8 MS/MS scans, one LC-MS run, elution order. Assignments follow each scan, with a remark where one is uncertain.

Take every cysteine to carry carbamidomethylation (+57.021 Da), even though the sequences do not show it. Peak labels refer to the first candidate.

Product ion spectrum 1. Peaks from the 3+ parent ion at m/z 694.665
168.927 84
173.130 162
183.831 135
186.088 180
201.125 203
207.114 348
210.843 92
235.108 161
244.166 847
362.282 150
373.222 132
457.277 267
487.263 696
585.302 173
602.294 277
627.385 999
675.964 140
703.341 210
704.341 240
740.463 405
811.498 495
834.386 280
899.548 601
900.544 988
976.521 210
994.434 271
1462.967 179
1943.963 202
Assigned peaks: 373.22: y3; 487.26: y4; 602.29: y5; 703.34: y6; 834.39: y7; 186.09: b2; 585.30: b6-NH3
Possible sequences:
1) ANFGVLIIMECMTDNPTR [90%]
Bond coverage: 6 of 17; Observed mass: 2080.973 Da

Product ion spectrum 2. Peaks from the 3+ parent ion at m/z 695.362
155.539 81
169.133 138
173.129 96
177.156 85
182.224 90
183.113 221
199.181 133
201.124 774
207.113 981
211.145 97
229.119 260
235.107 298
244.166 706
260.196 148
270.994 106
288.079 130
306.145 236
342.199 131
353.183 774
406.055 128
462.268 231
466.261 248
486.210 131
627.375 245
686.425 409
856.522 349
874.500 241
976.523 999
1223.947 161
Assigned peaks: 183.11: y3 2+; 462.27: y4; 976.52: y9; 235.11: b2; 306.15: b3; 201.12: y2-NH3; 207.11: a2
Possible sequences:
1) SFALGLMQIM[Oxidation]PFNVGPFAK [45%]
2) SFALGLM[Oxidation]QIMPFNVGPFAK [45%]
Observed mass: 2083.064 Da

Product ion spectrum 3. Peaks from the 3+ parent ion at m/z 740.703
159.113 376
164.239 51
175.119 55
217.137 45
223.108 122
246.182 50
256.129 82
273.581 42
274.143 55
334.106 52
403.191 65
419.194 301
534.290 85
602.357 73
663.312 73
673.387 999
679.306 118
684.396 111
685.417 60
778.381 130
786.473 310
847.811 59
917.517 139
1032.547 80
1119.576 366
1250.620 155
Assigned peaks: 246.18: y2; 602.36: y5; 673.39: y6; 786.47: y7; 917.52: y8; 1032.55: y9; 1119.58: y10; 1250.62: y11; 274.14: b3; 256.13: b3-H2O; 419.19: b4-H2O; 159.11: a2; 334.11: int MSD
Possible sequences:
1) SVSYIGLSYMSDMLANEIVK [90%]
Bond coverage: 9 of 19; Observed mass: 2219.087 Da

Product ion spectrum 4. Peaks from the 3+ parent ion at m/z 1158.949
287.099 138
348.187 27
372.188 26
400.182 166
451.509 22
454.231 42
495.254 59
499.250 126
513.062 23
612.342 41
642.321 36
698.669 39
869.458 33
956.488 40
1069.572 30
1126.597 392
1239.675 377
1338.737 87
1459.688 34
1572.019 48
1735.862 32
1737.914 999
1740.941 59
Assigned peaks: 869.46: y15 2+; 1737.91: b16; 1069.57: b19-H2O 2+
Possible sequences:
1) ILIGLFLSFLSM[Oxidation]EAGERVYAIFNVQAVQDSK [60%]
Observed mass: 3473.825 Da

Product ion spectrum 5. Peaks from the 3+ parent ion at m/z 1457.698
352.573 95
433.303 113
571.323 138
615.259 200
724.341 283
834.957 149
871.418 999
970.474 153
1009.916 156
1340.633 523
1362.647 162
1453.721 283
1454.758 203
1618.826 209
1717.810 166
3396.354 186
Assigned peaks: 724.34: y6; 871.42: y7; 970.47: y8; 1340.63: y12; 1453.72: y13; 1717.81: y15
Possible sequences:
1) VLSTIGSQTNYGTNTNFPNM[Oxidation]QQQLTYLNAANVFFNAMNK [60%]
Observed mass: 4370.072 Da

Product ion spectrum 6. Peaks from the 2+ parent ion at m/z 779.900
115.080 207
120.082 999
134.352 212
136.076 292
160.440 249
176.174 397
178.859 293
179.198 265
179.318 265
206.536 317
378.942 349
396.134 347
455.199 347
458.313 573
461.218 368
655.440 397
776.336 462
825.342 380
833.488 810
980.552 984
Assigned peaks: 458.31: y4; 833.49: y7; 980.55: y8; 120.08: immonium F
Possible sequences:
1) DTSFQFLFDLGIR [90%]
Bond coverage: 3 of 12; Observed mass: 1557.785 Da

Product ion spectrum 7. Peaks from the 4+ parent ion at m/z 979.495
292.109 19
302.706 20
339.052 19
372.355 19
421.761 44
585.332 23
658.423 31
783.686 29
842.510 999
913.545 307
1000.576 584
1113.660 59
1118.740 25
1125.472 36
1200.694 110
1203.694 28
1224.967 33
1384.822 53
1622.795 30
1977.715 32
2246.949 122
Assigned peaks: 658.42: y6; 842.51: y8; 421.76: y8 2+; 913.55: y9; 1000.58: y10; 1113.66: y11; 1200.69: y12; 1384.82: y14
Possible sequences:
1) ALPNFYAFRPSDAFENTACMQVALSLSAPSGLILSR [60%]
Observed mass: 3913.951 Da

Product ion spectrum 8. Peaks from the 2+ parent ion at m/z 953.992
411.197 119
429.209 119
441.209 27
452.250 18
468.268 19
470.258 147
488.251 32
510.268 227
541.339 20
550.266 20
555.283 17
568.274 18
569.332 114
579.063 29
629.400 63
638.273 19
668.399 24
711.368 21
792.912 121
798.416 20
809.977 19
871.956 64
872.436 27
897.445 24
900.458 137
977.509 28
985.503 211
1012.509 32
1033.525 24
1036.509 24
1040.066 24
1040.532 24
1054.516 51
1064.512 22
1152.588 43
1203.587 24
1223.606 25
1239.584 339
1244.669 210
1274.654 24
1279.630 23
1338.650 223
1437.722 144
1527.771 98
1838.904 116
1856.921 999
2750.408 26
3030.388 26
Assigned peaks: 629.40: y6; 1239.58: y11; 1338.65: y12; 1437.72: y13; 470.26: b5; 569.33: b6; 668.40: b7; 452.25: b5-H2O
Possible sequences:
1) GVVDVVVCDGFMGNVVLK [60%]
Observed mass: 1905.969 Da

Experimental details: Conditions of this sample: organism: Helicobacter pylori. Protein cleavage by trypsin.